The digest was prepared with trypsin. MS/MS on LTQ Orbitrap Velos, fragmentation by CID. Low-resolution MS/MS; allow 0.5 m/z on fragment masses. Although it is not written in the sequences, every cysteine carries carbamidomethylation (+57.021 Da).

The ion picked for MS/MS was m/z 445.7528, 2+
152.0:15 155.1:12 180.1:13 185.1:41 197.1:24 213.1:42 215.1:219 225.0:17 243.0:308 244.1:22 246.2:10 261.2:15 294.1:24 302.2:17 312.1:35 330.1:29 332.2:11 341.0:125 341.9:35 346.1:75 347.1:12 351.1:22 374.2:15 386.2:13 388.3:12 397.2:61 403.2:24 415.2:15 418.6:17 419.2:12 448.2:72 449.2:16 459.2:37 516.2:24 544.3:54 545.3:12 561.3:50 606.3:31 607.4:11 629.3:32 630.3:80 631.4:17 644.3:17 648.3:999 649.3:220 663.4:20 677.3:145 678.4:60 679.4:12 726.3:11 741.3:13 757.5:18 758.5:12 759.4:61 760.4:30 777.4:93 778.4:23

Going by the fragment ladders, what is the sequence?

The precursor is at m/z 445.7528, its charge is 2+, and its neutral mass is 889.491 Da.

For the y series, read from the C-terminus and start from water plus a proton (19.018):
y2 294.1: +275.1 = maybe C(+57.02) + D, or F + K/Q, or K/Q + M(+15.99); order not shown
y3 351.1: +57.0 = G
y4 448.2: +97.1 = P
y5 561.3: +113.1 = L/I
y6 648.3: +87.0 = S
y7 777.4: +129.1 = E
Last y ion to MH+: 113.1 = L/I

b fragments, read from the N-terminus, starting with one proton (1.007):
b2 243.0: +242.0 = maybe E + L/I, or K/Q + N; order not shown
b3 330.1: +87.1 = S

Sequence with mass gaps: LESLPG[275.1 Da]. Leu and Ile weigh the same, so both are written L.

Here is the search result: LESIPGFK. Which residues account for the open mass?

275.1: FK, 275.163 by calculation
The peptide's calculated mass is 889.491 Da.

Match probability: 99%
Marked peaks:
215.1	a(2)
243.0	b(2)
294.1	y(2)
312.1	b(3)-H2O
330.1	b(3)
351.1	y(3)
448.2	y(4)
449.2	y(4) M+1
544.3	y(5)-NH3
545.3	y(5)-NH3 M+1
561.3	y(5)
630.3	y(6)-H2O
648.3	y(6)
649.3	y(6) M+1
759.4	y(7)-H2O
777.4	y(7)
778.4	y(7) M+1